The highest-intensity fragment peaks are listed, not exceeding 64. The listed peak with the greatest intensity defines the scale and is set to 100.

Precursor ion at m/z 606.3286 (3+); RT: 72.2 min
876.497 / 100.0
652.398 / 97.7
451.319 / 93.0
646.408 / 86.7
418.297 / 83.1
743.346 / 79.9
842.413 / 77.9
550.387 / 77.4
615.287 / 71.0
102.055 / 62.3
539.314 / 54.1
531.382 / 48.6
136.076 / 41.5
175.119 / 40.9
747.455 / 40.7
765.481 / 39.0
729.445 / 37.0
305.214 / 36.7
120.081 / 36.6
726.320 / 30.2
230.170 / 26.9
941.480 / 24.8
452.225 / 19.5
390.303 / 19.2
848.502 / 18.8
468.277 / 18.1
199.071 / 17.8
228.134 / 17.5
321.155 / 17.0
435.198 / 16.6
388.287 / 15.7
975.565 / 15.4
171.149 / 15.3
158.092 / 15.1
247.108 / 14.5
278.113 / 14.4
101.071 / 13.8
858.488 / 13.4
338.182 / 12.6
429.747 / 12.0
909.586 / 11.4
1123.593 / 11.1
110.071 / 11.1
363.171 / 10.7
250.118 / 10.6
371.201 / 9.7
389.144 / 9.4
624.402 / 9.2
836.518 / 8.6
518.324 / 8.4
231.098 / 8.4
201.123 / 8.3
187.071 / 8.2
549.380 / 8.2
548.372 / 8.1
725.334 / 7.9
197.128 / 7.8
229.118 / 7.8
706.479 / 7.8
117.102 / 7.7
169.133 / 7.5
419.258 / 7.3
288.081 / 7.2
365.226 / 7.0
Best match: (tmtpro)-LLDTEVVQYNYR
Reliability: 99%
Cleavages seen: 11 of 11 | Protein match: Tetrapyrrole-binding protein, chloroplastic (GUN4, Q9LX31) | Neutral mass: 1815.964 Da | Stretches of unproven order: none
Assignments: 175.12 is y1; 338.18 is y2; 452.23 is y3; 615.29 is y4; 743.35 is y5; 842.41 is y6; 941.48 is y7; 418.30 is b1; 531.38 is b2; 646.41 is b3; 747.46 is b4; 876.50 is b5; 975.57 is b6; 158.09 is y1-NH3; 321.16 is y2-NH3; 435.20 is y3-NH3; 726.32 is y5-NH3; 729.45 is b4-H2O; 858.49 is b5-H2O; 390.30 is a1; 848.50 is a5; 201.12 is int(LD-CO); 228.13 is int(VQ); 229.12 is int(LD); 231.10 is int(TE); 250.12 is int(YN-CO); 278.11 is int(YN); 101.07 is imm(Q); 102.06 is imm(E); 136.08 is imm(Y); 305.21 is intact tag

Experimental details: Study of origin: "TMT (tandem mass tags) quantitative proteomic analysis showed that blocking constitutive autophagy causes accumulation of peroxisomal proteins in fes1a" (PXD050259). The sample analysed here came from Arabidopsis thaliana. Conditions of this sample: material: seedlings; medium: MS solid medium. Peptides were produced with trypsin as the protease. Fragment spectra were generated by HCD and measured on Q Exactive HF.